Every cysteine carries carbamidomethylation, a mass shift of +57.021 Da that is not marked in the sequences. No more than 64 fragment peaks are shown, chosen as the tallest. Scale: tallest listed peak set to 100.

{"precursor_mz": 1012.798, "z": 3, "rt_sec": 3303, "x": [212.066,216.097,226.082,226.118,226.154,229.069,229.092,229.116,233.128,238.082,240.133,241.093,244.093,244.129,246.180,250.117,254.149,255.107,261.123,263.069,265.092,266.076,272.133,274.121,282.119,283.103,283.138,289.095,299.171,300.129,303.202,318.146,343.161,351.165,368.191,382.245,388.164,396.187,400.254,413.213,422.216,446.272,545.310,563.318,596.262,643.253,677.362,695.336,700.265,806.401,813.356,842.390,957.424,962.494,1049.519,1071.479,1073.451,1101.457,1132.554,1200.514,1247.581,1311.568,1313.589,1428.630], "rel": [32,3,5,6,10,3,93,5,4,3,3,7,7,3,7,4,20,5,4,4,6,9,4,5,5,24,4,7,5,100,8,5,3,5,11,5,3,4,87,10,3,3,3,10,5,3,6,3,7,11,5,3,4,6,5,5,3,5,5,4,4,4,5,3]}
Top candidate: NNAIVCNIGHFDNEIDM(ox)SGLENYPGVK (confidence 90%)
Modifications: oxidation on M17; Formula: C129H198N36O45S2; Explained intensity: 73%; Measured neutral mass: 3035.372 Da
Ions assigned: 212.066 -> b2-NH3 | 216.097 -> int(NE-CO) | 226.082 -> int(NE-H2O) | 229.092 -> b2 | 229.116 -> int(ID) | 233.128 -> int(YP-CO) | 244.093 -> int(NE) | 246.180 -> y2 | 254.149 -> int(PGV) | 261.123 -> int(YP) | 263.069 -> int(DM(ox)) | 272.133 -> a3 | 282.119 -> b3-H2O | 283.103 -> b3-NH3 | 299.171 -> int(NAI) | 300.129 -> b3 | 303.202 -> y3 | 318.146 -> int(YPG) | 382.245 -> y4-H2O | 388.164 -> int(CNI) | 396.187 -> b4-NH3 | 400.254 -> y4 | 413.213 -> b4 | 422.216 -> int(NIGH) | 563.318 -> y5 | 677.362 -> y6 | 806.401 -> y7

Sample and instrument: Digested with trypsin. The fragments were produced by HCD.